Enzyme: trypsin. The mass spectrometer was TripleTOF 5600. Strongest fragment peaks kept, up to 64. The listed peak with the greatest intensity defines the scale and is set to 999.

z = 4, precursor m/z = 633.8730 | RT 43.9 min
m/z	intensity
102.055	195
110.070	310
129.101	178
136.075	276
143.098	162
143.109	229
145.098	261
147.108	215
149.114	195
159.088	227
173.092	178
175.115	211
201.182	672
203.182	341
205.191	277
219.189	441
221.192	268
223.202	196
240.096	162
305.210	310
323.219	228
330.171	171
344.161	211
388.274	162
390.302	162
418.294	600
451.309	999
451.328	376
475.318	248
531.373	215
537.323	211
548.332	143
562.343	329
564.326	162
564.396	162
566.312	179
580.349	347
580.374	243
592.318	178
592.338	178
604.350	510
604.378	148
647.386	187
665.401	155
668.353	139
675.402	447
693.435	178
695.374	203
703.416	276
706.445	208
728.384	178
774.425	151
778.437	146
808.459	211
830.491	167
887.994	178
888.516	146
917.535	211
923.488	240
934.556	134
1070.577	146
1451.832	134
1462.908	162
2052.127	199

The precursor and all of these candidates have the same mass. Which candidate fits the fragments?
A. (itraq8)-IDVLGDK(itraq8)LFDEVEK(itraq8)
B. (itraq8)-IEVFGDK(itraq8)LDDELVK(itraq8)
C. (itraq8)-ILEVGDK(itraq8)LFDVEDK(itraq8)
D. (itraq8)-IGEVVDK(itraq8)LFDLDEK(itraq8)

Which one? D, (itraq8)-IGEVVDK(itraq8)LFDLDEK(itraq8).

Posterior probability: 0.99
Identified fragments:
102.055 imm(E)
305.210 tag ion
390.302 a1
418.294 b1
451.309 y1
475.318 b2
562.343 y2-H2O
580.349 y2
592.338 y7²⁺
604.350 b3
675.402 b7²⁺
695.374 y3
703.416 b4
808.459 y4
917.535 b6
923.488 y5
1070.577 y6
1462.908 b8